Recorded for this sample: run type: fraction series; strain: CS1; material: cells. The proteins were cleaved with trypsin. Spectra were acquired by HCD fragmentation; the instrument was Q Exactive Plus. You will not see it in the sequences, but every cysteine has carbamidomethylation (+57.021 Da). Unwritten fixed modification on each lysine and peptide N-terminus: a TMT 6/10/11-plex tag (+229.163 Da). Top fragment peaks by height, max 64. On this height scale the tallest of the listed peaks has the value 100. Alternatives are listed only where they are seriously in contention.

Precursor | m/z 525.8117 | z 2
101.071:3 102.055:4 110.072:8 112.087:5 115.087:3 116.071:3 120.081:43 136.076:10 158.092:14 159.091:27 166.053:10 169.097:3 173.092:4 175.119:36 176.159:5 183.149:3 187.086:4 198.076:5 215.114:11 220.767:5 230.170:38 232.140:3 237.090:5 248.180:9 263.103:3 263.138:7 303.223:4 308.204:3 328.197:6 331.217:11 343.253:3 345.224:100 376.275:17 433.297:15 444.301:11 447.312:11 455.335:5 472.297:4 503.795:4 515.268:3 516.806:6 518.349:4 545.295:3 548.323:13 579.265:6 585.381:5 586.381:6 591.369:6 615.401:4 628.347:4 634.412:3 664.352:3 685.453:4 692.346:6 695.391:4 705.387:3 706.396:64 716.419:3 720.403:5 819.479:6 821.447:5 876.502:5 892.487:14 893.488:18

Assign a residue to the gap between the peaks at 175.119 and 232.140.
A residue mass of 57.021, that of glycine (G), matches the observed gap of 57.021.

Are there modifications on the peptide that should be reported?
Nope.

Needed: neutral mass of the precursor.
By the relation M = (m/z − 1.00728) × 2, M is 1049.609 Da.

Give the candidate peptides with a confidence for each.
TLFDLGR
Reliability: very strong
Other possibilities: none found

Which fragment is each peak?
imm(R-NH3) at 112.087, imm(F) at 120.081, y1-NH3 at 158.092, y1 at 175.119, y2-NH3 at 215.114, tag ion at 230.170, y2 at 232.140, FD internal at 263.103, a1 at 303.223, y3-NH3 at 328.197, b1 at 331.217, y3 at 345.224, b2 at 444.301, precursor-H2O++ at 516.806, b3 at 591.369, b4 at 706.396, y6 at 720.403, b5 at 819.479, b6 at 876.502

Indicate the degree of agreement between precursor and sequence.
The calculated value is m/z 525.8109, and the resulting error is +1.5 ppm.

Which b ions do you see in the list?
b1, b2, b3, b4, b5 and b6.

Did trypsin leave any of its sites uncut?
It has none.